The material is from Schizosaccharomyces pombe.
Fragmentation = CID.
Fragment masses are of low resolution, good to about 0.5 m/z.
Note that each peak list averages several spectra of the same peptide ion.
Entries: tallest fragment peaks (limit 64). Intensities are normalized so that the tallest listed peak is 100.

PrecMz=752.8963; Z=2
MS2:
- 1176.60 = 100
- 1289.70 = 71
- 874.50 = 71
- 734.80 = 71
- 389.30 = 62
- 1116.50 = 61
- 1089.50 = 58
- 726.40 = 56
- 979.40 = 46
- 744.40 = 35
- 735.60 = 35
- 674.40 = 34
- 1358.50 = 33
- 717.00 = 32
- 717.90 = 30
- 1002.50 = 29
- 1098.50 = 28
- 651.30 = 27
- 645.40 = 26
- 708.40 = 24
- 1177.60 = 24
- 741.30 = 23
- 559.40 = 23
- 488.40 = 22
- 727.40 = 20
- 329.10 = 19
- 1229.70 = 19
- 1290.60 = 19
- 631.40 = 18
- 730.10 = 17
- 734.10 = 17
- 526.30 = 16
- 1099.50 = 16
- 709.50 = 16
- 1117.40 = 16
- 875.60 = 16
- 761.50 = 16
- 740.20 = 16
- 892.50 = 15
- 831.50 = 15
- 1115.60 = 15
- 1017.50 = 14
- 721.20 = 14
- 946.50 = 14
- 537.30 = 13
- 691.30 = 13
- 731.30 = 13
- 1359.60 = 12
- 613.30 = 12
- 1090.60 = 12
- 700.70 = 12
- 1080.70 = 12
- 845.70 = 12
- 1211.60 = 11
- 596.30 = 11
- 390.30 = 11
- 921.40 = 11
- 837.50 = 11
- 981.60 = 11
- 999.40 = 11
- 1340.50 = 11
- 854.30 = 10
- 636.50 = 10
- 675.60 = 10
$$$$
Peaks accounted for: y3 (389.30), y4 (488.40), y5 (559.40), y6 (674.40), y7 (761.50), y8 (874.50), y9 (1002.50), y10 (1089.50), y11 (1176.60), y12 (1289.70), y12++ (645.40), b3 (329.10), b6 (631.40), b8 (831.50), b9 (946.50), b10 (1017.50), b11 (1116.50), b12 (1229.70), b13 (1358.50), b6-H2O (613.30), b7-H2O (726.40), b10-H2O (999.40), b11-H2O (1098.50), b12-H2O (1211.60), y3 isotope (390.30), y6 isotope (675.60), y8 isotope (875.60), y10 isotope (1090.60), b11 isotope (1117.40), y11 isotope (1177.60), y12 isotope (1290.60), b13 isotope (1359.60)
Putative peptide: SQLSSQLSDAVLEK (prob. 99%)
Mods: none; Matched intensity: 60%; Bond coverage: 12 of 13; Source protein: Nucleoporin nup211 (nup211, O74424); Residues: 232-245; Organism: Schizosaccharomyces pombe